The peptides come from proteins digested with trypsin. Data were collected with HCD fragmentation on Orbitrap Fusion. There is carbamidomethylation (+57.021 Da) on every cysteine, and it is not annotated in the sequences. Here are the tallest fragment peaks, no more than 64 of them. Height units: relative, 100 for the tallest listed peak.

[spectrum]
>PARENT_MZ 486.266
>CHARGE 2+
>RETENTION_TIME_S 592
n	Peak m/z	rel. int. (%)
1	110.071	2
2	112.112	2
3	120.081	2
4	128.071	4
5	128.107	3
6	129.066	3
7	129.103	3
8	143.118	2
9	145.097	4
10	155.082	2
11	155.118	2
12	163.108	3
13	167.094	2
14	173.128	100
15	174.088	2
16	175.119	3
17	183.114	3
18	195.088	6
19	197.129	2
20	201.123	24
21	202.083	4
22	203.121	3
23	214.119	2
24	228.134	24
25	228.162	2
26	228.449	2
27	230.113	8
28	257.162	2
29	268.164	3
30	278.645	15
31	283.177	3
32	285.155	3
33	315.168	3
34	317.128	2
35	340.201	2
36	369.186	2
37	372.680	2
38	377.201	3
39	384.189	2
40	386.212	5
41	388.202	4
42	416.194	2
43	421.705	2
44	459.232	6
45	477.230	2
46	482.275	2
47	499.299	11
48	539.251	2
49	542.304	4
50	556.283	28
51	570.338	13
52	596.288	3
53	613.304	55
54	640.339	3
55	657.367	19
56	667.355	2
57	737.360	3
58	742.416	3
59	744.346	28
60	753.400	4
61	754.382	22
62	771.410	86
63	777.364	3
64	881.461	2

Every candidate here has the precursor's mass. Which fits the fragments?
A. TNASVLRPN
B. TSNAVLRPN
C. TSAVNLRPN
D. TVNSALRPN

Option D: TVNSALRPN.

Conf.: 99%
Identified fragments: y(2) = 230.11; y(3) = 386.21; y(4) = 499.30; y(5) = 570.34; y(6) = 657.37; y(7) = 771.41; b(2) = 201.12; b(3) = 315.17; b(7) = 742.42; y(3)-NH3 = 369.19; y(4)-NH3 = 482.28; y(6)-NH3 = 640.34; y(7)-H2O = 753.40; y(7)-NH3 = 754.38; y(7)-H2O^2 = 377.20; b(2)-H2O = 183.11; b(4)-H2O = 384.19; a(2) = 173.13; int NS-CO = 174.09; int NS = 202.08; int VN = 214.12